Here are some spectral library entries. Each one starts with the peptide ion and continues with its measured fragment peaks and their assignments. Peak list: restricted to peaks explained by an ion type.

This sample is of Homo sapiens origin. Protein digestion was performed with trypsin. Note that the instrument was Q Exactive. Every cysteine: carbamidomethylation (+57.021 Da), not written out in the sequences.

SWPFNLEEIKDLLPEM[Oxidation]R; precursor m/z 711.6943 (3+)
-----
120.080 <32> "immonium F"
159.091 <11> "immonium W"
175.118 <10> "y1+"
200.138 <7> "internal-NL-CO"
217.133 <20> "internal-PF-CO"
227.101 <5> "internal-PE"
228.133 <5> "internal-NL"
245.127 <11> "internal-PF"
246.122 <77> "a2+"
258.154 <7> "y2-CH4SO+"
274.117 <40> "b2+"
274.626 <3> "y4++"
322.153 <8> "y2+"
359.169 <19> "internal-PFN"
472.254 <7> "internal-PFNL"
484.249 <26> "y4-CH4SO+"
548.246 <42> "y4+"
601.295 <9> "internal-PFNLE"
661.332 <8> "y5+"
730.340 <15> "internal-PFNLEE"
751.398 <3> "y12++"
774.413 <22> "y6+"
825.437 <15> "y7-CH4SO+"
849.952 <5> "y14-CH4SO++"
881.951 <8> "y14++"
889.439 <12> "y7+"
953.537 <6> "y8-CH4SO+"
1017.534 <15> "y8+"
1388.705 <4> "y11+"
1615.828 <22> "y13+"
1795.954 <66> "y15-CH4SO+"
1859.948 <100> "y15+"
-----
Probability: 0.99

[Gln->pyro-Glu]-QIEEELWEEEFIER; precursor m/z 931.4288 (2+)
-----
120.080 <19> "immonium F"
158.092 <4> "y1-NH3+"
159.091 <8> "immonium W"
175.118 <22> "y1+"
197.128 <13> "a2+"
215.138 <3> "internal-IE-CO"
225.122 <27> "b2+"
231.096 <3> "internal-EE-CO"
241.081 <27> "internal-EE-H2O"
243.133 <6> "internal-IE"
259.091 <66> "internal-EE"
287.134 <3> "y2-NH3+"
304.160 <19> "y2+"
326.170 <5> "a3+"
354.164 <28> "b3+"
370.123 <20> "internal-EEE-H2O"
372.175 <6> "internal-IEE"
388.133 <23> "internal-EEE"
417.244 <12> "y3+"
445.168 <3> "internal-WEE"
465.194 <4> "b4-H2O+"
483.206 <33> "b4+"
564.312 <23> "y4+"
584.251 <4> "a5+"
594.234 <4> "b5-H2O+"
612.248 <40> "b5+"
693.355 <16> "y5+"
725.330 <12> "b6+"
804.381 <4> "y6-H2O+"
822.394 <31> "y6+"
911.407 <11> "b7+"
933.423 <8> "y7-H2O+"
951.437 <64> "y7+"
1120.498 <3> "y8-NH3+"
1137.515 <100> "y8+"
1250.599 <39> "y9+"
1379.645 <11> "y10+"
-----
Probability: 0.99

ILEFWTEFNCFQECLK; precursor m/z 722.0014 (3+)
-----
120.080 <100> "immonium F"
129.102 <33> "y1-H2O+"
130.086 <14> "y1-NH3+"
133.042 <15> "immonium C(cam)"
147.112 <16> "y1+"
159.091 <22> "immonium W"
199.179 <42> "a2+"
215.137 <4> "internal-LE-CO"
227.174 <28> "b2+"
243.133 <12> "internal-LE"
249.122 <7> "internal-EF-CO"
258.107 <4> "internal-QE"
259.106 <4> "internal-EF-H2O"
260.195 <11> "y2+"
262.117 <8> "internal-FN"
276.132 <4> "internal-FQ"
277.117 <6> "internal-EF"
334.152 <8> "internal-FW"
356.217 <16> "b3+"
420.226 <19> "y3+"
463.193 <4> "internal-EFW"
503.285 <4> "b4+"
531.259 <7> "y4-H2O+"
549.267 <25> "y4+"
576.279 <5> "internal-LEFW"
659.315 <8> "y5-H2O+"
660.299 <17> "y5-NH3+"
677.326 <30> "y5+"
689.365 <6> "b5+"
772.399 <5> "b6-H2O+"
806.380 <5> "y6-H2O+"
824.392 <41> "y6+"
919.450 <5> "b7+"
984.422 <27> "y7+"
1098.462 <20> "y8+"
1245.525 <7> "y9+"
-----
Probability: 0.99

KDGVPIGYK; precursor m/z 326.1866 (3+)
-----
129.102 <100> "y1-H2O+"
130.086 <59> "y1-NH3+"
136.075 <49> "immonium Y"
147.113 <79> "y1+"
183.149 <28> "internal-PI-CO"
197.128 <8> "internal-VP"
211.144 <7> "internal-PI"
226.118 <10> "b2-H2O+"
227.103 <9> "b2-NH3+"
244.129 <48> "b2+"
268.165 <9> "internal-PIG"
272.124 <5> "internal-DGV"
301.151 <10> "b3+"
310.176 <15> "y2+"
367.198 <75> "y3+"
372.224 <10> "a4+"
382.209 <11> "b4-H2O+"
400.219 <62> "b4+"
469.277 <22> "a5+"
480.281 <25> "y4+"
497.272 <21> "b5+"
577.334 <29> "y5+"
-----
Probability: 0.99